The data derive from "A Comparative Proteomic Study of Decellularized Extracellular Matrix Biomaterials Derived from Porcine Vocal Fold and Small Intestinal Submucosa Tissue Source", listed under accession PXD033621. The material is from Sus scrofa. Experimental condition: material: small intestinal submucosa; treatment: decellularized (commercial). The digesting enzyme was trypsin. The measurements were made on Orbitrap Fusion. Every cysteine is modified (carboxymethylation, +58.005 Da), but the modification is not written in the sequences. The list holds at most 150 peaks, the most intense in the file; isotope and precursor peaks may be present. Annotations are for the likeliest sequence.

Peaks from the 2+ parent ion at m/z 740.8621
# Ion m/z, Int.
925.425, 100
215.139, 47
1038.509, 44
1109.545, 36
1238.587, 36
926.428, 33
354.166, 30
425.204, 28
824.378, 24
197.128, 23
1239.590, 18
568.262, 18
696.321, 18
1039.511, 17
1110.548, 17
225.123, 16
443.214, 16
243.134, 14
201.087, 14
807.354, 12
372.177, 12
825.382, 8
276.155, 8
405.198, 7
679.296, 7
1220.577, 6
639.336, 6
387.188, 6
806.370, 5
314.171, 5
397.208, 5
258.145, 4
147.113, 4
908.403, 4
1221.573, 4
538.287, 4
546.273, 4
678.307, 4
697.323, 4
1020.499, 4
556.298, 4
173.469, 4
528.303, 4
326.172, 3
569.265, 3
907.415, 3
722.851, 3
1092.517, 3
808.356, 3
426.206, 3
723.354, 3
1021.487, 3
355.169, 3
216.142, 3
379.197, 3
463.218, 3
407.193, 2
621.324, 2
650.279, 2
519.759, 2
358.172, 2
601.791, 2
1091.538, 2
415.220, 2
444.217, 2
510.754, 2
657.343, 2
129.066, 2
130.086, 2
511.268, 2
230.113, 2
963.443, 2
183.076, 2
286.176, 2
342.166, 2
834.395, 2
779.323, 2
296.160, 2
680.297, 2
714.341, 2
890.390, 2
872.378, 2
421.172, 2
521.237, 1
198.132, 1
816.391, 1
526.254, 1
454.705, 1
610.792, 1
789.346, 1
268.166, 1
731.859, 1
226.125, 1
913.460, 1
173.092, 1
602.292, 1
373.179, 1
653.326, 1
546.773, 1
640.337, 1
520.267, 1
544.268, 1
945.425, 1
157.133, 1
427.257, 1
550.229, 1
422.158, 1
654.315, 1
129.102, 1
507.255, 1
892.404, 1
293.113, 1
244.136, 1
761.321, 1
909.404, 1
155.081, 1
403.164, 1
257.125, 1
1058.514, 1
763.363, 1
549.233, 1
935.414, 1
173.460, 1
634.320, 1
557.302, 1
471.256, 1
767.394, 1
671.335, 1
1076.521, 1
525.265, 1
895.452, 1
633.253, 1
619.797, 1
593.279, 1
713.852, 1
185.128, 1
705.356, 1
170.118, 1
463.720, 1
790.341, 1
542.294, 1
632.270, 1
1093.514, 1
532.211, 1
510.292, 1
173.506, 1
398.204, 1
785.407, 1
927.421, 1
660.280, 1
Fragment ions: 147.11 [y1 +K]; 276.16 [y2 +E]; 405.20 [y3 +E]; 568.26 [y4 +Y]; 696.32 [y5 +Q]; 824.38 [y6 +Q]; 925.43 [y7 +T]; 463.22 [y7(2+)]; 1038.51 [y8 +L]; 519.76 [y8(2+)]; 1109.55 [y9 +A]; 1238.59 [y10 +E]; 619.80 [y10(2+)]; 243.13 [b2 +EI]; 372.18 [b3 +E]; 443.21 [b4 +A]; 556.30 [b5 +L]; 657.34 [b6 +T]; 785.41 [b7 +Q]; 913.46 [b8 +Q]; 1076.52 [b9 +Y]; 129.10 [y1-18]; 130.09 [y1-17]; 258.15 [y2-18]; 387.19 [y3-18]; 678.31 [y5-18]; 679.30 [y5-17]; 806.37 [y6-18]; 807.35 [y6-17]; 907.42 [y7-18]; 908.40 [y7-17]; 454.71 [y7-17(2+)]; 1020.50 [y8-18]; 1021.49 [y8-17]; 510.75 [y8-18(2+)]; 1091.54 [y9-18]; 1092.52 [y9-17]; 546.27 [y9-18(2+)]; 1220.58 [y10-18]; 610.79 [y10-18(2+)]; 225.12 [b2-18]; 354.17 [b3-18]; 425.20 [b4-18]; 538.29 [b5-18]; 639.34 [b6-18]; 767.39 [b7-18]; 895.45 [b8-18]; 1058.51 [b9-18]; 215.14 [a2]; 415.22 [a4]; 528.30 [a5]; 731.86 [prec-18(2+)]; 157.13 [int AL-28]; 173.09 [int EA-28]; 183.08 [int EA-18]; 185.13 [int AL]; 201.09 [int EA]; 230.11 [int TQ]; 257.13 [int QQ]; 268.17 [int ALT-18]; 286.18 [int ALT]; 293.11 [int YE]; 296.16 [int IEA-18]; 314.17 [int IEA]; 358.17 [int TQQ]; 403.16 [int QYE-18]; 421.17 [int QYE]; 422.16 [int YEE]; 427.26 [int IEAL]; 471.26 [int LTQQ]; 521.24 [int TQQY]; 549.23 [int QQYE]; 216.14 [a2 iso1]; 226.13 [b2-18 iso1]; 244.14 [b2 iso1]; 355.17 [b3-18 iso1]; 373.18 [b3 iso1]; 426.21 [b4-18 iso1]; 444.22 [b4 iso1]; 463.72 [y7(2+) iso1]; 546.77 [y9-18(2+) iso1]; 557.30 [b5 iso1]; 569.27 [y4 iso1]; 640.34 [b6-18 iso1]; 680.30 [y5-17 iso1]; 697.32 [y5 iso1]; 808.36 [y6-17 iso1]; 825.38 [y6 iso1]; 909.40 [y7-17 iso1]; 926.43 [y7 iso1]; 1039.51 [y8 iso1]; 1093.51 [y9-17 iso1]; 1110.55 [y9 iso1]; 1221.57 [y10-18 iso1]; 1239.59 [y10 iso1]
Possible sequences:
* EIEALTQQYEEK (confidence 99%)
Modified residues: none
Chemical formula: C64H101N15O25
Matched intensity: 88%
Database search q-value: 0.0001